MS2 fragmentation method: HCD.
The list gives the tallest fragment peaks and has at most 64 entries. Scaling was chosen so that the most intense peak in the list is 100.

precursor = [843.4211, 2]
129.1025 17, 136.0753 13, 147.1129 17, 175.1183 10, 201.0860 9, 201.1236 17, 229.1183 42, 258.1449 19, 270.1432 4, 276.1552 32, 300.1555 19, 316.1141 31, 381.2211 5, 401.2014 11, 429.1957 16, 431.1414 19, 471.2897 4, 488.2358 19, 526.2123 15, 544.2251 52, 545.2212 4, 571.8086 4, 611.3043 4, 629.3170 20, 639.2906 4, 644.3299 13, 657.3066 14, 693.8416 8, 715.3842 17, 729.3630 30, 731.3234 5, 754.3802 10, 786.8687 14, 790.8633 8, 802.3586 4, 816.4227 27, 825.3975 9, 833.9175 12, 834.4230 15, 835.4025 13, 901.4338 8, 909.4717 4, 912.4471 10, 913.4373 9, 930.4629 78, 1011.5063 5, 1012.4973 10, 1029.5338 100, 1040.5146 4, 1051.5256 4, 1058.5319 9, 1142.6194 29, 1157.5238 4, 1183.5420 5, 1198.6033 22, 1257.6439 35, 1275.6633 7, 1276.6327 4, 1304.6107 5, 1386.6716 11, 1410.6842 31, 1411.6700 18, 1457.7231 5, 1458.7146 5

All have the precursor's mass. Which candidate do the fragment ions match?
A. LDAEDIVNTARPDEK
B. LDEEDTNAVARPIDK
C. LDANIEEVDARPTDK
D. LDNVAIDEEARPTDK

Select A (LDAEDIVNTARPDEK).

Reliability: 0.99
Matched peaks: 129.10 (y1-H2O), 147.11 (y1), 201.09 (int. AE), 201.12 (a2), 229.12 (b2), 258.14 (y2-H2O), 276.16 (y2), 300.16 (b3), 316.11 (int. DAE), 401.20 (a4), 429.20 (b4), 431.14 (int. DAED), 488.24 (y4), 526.21 (b5-H2O), 544.23 (b5), 571.81 (y10 2+), 629.32 (y11 2+), 639.29 (b6-H2O), 644.33 (y5), 657.31 (b6), 693.84 (y12 2+), 715.38 (y6), 729.36 (y13 2+), 786.87 (y14 2+), 816.42 (y7), 834.42 (p-H2O 2+), 912.45 (y8-H2O), 913.44 (y8-NH3), 930.46 (y8), 1011.51 (y9-H2O), 1012.50 (y9-NH3), 1029.53 (y9), 1142.62 (y10), 1198.60 (b11), 1257.64 (y11), 1386.67 (y12), 1410.68 (b13), 1457.72 (y13), 1458.71 (y13 isotope)